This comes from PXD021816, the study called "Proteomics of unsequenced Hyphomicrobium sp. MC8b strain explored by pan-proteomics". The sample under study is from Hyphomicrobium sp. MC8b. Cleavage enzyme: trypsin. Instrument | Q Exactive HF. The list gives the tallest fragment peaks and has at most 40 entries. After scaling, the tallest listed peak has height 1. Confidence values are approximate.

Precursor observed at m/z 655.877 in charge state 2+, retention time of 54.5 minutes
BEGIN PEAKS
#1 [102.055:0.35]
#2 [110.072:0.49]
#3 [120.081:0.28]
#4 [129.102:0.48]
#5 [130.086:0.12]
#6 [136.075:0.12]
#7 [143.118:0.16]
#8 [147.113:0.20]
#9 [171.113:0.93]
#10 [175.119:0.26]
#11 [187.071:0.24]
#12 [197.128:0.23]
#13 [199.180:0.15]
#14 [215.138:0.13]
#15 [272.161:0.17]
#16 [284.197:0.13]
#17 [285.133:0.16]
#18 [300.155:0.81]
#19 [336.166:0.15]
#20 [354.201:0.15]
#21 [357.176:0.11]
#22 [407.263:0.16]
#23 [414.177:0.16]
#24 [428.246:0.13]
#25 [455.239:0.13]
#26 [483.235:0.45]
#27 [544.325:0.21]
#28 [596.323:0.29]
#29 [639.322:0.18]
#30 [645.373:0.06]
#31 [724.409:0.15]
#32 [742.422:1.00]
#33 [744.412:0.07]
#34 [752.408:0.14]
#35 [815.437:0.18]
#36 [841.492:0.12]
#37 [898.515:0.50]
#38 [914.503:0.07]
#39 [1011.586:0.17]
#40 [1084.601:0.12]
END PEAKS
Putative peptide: LGEIGVPTHFIK (prob. 0.99)
Mods: none
Share of listed intensity explained: 76%
Observed mass: 1309.739 Da
Residues whose order the peaks leave open: L1-G2, F10-I11
Annotation:
BEGIN PEAKS
#1 [102.055:0.35] <imm(E)>
#2 [110.072:0.49] <imm(H)>
#3 [120.081:0.28] <imm(F)>
#4 [129.102:0.48] <y1-H2O>
#5 [130.086:0.12] <y1-NH3>
#6 [136.075:0.12] <unassigned>
#7 [143.118:0.16] <a2>
#8 [147.113:0.20] <y1>
#9 [171.113:0.93] <b2>
#10 [175.119:0.26] <unassigned>
#11 [187.071:0.24] <int(GE)>
#12 [197.128:0.23] <int(VP)>
#13 [199.180:0.15] <unassigned>
#14 [215.138:0.13] <unassigned>
#15 [272.161:0.17] <a3>
#16 [284.197:0.13] <unassigned>
#17 [285.133:0.16] <int(HF)>
#18 [300.155:0.81] <b3>
#19 [336.166:0.15] <int(PTH)>
#20 [354.201:0.15] <unassigned>
#21 [357.176:0.11] <int(GEIG)>
#22 [407.263:0.16] <y3>
#23 [414.177:0.16] <unassigned>
#24 [428.246:0.13] <unassigned>
#25 [455.239:0.13] <unassigned>
#26 [483.235:0.45] <int(PTHF)>
#27 [544.325:0.21] <y4>
#28 [596.323:0.29] <unassigned>
#29 [639.322:0.18] <unassigned>
#30 [645.373:0.06] <y5>
#31 [724.409:0.15] <y6-H2O>
#32 [742.422:1.00] <y6>
#33 [744.412:0.07] <unassigned>
#34 [752.408:0.14] <unassigned>
#35 [815.437:0.18] <unassigned>
#36 [841.492:0.12] <y7>
#37 [898.515:0.50] <y8>
#38 [914.503:0.07] <unassigned>
#39 [1011.586:0.17] <y9>
#40 [1084.601:0.12] <unassigned>
END PEAKS